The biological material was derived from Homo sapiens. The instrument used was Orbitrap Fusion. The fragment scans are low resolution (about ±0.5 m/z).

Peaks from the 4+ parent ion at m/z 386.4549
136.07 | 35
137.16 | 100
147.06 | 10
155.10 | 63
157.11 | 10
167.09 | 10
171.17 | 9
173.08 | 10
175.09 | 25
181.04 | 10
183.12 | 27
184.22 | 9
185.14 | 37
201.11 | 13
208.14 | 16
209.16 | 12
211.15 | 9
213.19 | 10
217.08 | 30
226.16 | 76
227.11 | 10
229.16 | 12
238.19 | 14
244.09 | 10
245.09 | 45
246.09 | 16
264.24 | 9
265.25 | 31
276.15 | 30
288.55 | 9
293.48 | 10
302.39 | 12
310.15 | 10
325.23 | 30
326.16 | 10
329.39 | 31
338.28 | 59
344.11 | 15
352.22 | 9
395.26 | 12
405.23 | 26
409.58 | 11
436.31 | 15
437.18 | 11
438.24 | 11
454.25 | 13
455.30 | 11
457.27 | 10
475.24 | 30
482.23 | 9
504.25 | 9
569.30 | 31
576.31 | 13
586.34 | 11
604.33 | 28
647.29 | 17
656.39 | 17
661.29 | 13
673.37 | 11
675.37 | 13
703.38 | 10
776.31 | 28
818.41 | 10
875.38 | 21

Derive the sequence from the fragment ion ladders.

Charge 4+ and m/z 386.4549 put the neutral mass of the precursor at 1541.790 Da.

For the y series, read from the C-terminus and start from water plus a proton (19.018):
y? 155.10: +136.08 = a gap, left open
y? 226.16: +71.06 = A
y? 325.23: +99.07 = V
y? 454.25: +129.02 = E
y? 569.30: +115.05 = D
Step from the final y ion to the whole peptide (MH+): 973.50 = a gap, left open

b ladder, starting at 1.007 for a proton, read from the N-terminus:
b? 475.24: +474.23 = a gap, left open
b? 604.33: +129.09 = E
b? 703.38: +99.05 = V
b? 818.41: +115.03 = D
b? 875.38: +56.97 = G

The complement of y 569.30 lies 99.13 from b 875.38: V

So far the sequence reads [gap 474.23]EVDGVDEVA[gap 136.08], with masses in place of the unread parts.

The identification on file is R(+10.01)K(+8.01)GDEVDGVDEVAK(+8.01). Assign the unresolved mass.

474.23 Da is R(+10.01)K(+8.01)GD, whose residues add up to 474.267.
136.08 Da is K(+8.01), whose residues add up to 136.109.
The whole peptide comes to 1541.790 Da, against 1541.790 measured.

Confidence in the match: high, 99%
Assigned peaks:
y1	155.10
y2	226.16
y3	325.23
y4	454.25
y5	569.30
b4	475.24
b4²⁺	238.19
b5	604.33
b6	703.38
b6²⁺	352.22
b7	818.41
b8	875.38
b8²⁺	438.24
y1-H2O	137.16
y2-H2O	208.14
b4-H2O	457.27
b5-H2O	586.34
a5	576.31
a6	675.37